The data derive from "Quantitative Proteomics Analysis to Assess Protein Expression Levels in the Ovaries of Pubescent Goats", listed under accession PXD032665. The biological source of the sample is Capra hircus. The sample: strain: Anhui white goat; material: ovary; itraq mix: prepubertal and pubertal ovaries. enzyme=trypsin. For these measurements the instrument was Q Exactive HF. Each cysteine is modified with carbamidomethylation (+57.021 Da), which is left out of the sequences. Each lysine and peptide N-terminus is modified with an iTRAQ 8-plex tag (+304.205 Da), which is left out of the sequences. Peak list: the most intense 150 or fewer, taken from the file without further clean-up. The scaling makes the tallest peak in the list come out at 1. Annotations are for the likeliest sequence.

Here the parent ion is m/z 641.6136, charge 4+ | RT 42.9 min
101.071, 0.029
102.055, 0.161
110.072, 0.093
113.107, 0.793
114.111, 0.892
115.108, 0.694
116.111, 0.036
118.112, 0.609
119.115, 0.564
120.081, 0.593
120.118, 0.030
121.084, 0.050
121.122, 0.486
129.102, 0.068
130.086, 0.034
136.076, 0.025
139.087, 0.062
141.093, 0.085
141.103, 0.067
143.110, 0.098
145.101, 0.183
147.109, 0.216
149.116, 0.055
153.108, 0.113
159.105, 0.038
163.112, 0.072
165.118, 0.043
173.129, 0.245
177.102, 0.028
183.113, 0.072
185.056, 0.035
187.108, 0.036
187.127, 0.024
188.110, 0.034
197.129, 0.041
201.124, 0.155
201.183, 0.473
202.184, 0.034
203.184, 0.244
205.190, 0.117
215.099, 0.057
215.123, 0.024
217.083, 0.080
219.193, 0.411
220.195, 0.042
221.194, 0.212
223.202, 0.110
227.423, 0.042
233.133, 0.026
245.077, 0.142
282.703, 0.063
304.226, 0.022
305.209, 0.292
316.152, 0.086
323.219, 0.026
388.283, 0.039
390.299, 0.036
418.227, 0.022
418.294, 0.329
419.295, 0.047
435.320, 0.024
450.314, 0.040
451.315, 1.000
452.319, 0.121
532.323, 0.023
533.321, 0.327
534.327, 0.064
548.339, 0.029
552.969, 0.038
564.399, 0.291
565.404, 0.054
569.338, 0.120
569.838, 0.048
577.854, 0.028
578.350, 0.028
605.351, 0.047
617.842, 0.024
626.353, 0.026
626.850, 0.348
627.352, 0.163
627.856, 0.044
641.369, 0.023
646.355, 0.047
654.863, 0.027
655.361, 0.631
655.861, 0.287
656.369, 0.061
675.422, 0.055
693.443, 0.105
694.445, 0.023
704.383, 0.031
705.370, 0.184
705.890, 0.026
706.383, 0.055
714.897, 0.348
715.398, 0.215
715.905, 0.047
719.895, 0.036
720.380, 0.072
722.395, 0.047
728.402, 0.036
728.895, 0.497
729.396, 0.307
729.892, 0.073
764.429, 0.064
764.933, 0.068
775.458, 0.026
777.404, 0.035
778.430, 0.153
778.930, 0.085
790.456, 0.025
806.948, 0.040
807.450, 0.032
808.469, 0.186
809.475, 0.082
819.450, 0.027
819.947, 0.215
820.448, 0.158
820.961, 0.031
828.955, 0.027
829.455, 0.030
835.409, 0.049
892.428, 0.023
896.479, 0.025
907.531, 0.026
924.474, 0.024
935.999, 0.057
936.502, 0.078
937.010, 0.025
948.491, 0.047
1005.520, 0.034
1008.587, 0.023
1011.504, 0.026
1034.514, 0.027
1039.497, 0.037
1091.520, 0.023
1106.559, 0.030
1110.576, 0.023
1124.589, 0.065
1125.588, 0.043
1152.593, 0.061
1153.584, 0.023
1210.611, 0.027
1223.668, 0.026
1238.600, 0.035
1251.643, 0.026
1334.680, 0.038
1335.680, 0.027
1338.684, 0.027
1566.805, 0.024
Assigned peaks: imm(E) at 102.055 | reporter ion at 113.107 | reporter ion at 114.111 | reporter ion at 115.108 | reporter ion at 116.111 | reporter ion at 118.112 | reporter ion at 119.115 | reporter ion at 120.118 | reporter ion at 121.122 | VT-CO internal at 173.129 | VT-H2O internal at 183.113 | VT internal at 201.124 | DE-CO internal at 217.083 | DE internal at 245.077 | y2 2+ at 282.703 | intact tag at 305.209 | TVD internal at 316.152 | a1 at 390.299 | b1 at 418.294 | b1 M+1 at 419.295 | y1 at 451.315 | y1 M+1 at 452.319 | b2 at 533.321 | b2 M+1 at 534.327 | y2 at 564.399 | y2 M+1 at 565.404 | b5 2+ at 569.338 | b5 2+ M+1 at 569.838 | GDK internal at 605.351 | b6-H2O 2+ at 617.842 | b6 2+ at 626.850 | b6 2+ M+1 at 627.352 | b6 2+ M+2 at 627.856 | b7-H2O 2+ at 646.355 | b7 2+ at 655.361 | b7 2+ M+1 at 655.861 | b7 2+ M+2 at 656.369 | y3 at 693.443 | y3 M+1 at 694.445 | b4 at 705.370 | b8-H2O 2+ at 719.895 | b8-NH3 2+ at 720.380 | b8 2+ at 728.895 | b8 2+ M+1 at 729.396 | b8 2+ M+2 at 729.892 | b9 2+ at 778.430 | b9 2+ M+1 at 778.930 | y4-H2O at 790.456 | y4 at 808.469 | y4 M+1 at 809.475 | b10-H2O 2+ at 819.947 | b10-H2O 2+ M+1 at 820.448 | b10 2+ at 828.955 | b10 2+ M+1 at 829.455 | y5 at 907.531 | b12 2+ at 935.999 | b12 2+ M+1 at 936.502 | b12 2+ M+2 at 937.010 | y6 at 1008.587
Leading candidate: IDGDKDGFVTVDELK - near certain
Elemental formula: C93[13C]21H187N26[15N]3O36; Backbone bonds with an ion: 13 of 14; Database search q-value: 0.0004; Measured neutral mass: 2562.425 Da; Order not fixed by the main ion series: G3-D4